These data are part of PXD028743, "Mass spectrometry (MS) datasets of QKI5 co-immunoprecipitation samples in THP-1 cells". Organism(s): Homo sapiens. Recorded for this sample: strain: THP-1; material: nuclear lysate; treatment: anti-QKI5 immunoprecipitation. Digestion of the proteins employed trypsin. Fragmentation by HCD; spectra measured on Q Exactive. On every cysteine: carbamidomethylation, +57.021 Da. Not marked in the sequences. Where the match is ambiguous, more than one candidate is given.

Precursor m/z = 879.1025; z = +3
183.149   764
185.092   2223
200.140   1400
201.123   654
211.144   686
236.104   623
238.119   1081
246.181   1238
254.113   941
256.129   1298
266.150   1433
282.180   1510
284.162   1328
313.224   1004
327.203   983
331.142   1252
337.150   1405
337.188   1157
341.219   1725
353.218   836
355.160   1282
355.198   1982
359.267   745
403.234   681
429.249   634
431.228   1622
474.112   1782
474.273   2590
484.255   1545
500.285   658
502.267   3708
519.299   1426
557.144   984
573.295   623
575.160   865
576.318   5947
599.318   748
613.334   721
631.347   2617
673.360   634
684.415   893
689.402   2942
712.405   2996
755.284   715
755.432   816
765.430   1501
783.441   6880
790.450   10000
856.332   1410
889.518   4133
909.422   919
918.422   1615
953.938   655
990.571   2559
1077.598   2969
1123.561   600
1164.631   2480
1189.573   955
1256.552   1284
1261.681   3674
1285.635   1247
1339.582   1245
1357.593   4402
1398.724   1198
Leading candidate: PSVFPLAPCSRSTSESTAALGCLVK
How sure: 90%
Molecular formula: C113H187N31O37S2 | Precursor mass error: -11.0 ppm | Cleavages seen: 9 of 24 | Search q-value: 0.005 | Order not fixed by the main ion series: P1-S2, P5-A7, P8-A19, V24-K25
Fragment ions: {"576.32": "y5", "502.27": "y4-17", "712.41": "b7", "689.40": "y6", "185.09": "b2", "431.23": "b4", "282.18": "internal PLA", "266.15": "b3-18", "519.30": "y4", "284.16": "b3", "331.14": "internal LGC", "246.18": "y2", "359.27": "y3", "403.23": "a4", "429.25": "internal FPLA"}